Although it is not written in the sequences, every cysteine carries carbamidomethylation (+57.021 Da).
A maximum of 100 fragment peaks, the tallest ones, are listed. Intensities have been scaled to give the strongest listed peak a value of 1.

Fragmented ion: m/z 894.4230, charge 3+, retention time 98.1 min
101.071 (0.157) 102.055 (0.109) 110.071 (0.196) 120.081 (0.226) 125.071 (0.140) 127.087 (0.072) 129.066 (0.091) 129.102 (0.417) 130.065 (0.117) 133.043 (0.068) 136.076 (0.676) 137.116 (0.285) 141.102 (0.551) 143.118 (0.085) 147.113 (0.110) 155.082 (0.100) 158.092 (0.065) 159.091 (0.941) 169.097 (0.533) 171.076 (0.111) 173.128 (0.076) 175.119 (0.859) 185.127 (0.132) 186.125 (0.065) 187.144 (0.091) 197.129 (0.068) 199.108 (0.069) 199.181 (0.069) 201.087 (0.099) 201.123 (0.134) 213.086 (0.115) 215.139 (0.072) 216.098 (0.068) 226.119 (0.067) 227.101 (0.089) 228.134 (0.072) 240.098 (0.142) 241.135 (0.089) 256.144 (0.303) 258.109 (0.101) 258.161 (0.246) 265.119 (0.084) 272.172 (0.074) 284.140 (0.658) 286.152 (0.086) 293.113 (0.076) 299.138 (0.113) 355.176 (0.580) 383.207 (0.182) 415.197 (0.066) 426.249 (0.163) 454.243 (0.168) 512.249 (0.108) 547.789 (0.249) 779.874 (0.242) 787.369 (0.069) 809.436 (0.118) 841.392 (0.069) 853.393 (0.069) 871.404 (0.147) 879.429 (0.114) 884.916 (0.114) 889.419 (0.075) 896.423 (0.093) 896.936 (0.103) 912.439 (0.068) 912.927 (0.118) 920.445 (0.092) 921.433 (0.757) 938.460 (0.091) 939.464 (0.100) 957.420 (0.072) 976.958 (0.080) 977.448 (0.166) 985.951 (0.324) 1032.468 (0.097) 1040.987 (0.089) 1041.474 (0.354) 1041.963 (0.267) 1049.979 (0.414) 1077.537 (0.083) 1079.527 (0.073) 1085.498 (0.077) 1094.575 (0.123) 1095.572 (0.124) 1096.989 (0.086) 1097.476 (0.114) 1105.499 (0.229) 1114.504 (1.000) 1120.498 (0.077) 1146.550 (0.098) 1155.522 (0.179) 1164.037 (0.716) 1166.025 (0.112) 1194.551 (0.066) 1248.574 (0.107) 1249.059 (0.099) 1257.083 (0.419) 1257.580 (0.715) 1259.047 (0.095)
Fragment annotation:
175.119	y1
809.436	y6
938.460	y7
1094.575	y8
547.789	y8^2
779.874	y11^2
921.433	y14^2
985.951	y15^2
1049.979	y16^2
1114.504	y17^2
1164.037	y18^2
1257.083	y19^2
169.097	b2
355.176	b3
454.243	b4
158.092	y1-17
1077.537	y8-17
912.927	y14-17^2
976.958	y15-18^2
1040.987	y16-18^2
1041.474	y16-17^2
1155.522	y18-17^2
1248.574	y19-17^2
977.448	b9-17
1105.499	b10-18
141.102	a2
426.249	a4
127.087	int. GP-28
155.082	int. GP
199.108	int. PE-28
227.101	int. PE
240.098	int. EQ-18
256.144	int. PW-28
258.109	int. EQ
258.161	int. WV-28
265.119	int. EY-28
284.140	int. PW
286.152	int. WV
293.113	int. EY
383.207	int. PWV
415.197	int. WVE
512.249	int. PWVE
101.071	immonium Q
102.055	immonium E
136.076	immonium Y
159.091	immonium W
939.464	y7 M+1
1095.572	y8 M+1
1257.580	y19^2 M+1
Proposed sequence: APWVEQEGPEYWDRETQNYKR
Certainty: 0.99
Mods: none; Mass error: +6.2 ppm; Measured neutral mass: 2680.247 Da; Stretches of unproven order: A1-P2, G8-E10, Y11-D13, T16-K20

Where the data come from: Sample origin: Homo sapiens. Recorded for this sample: material: breast tumour tissue (FFPE) spiked with super-SILAC mix. Fragmentation type: HCD.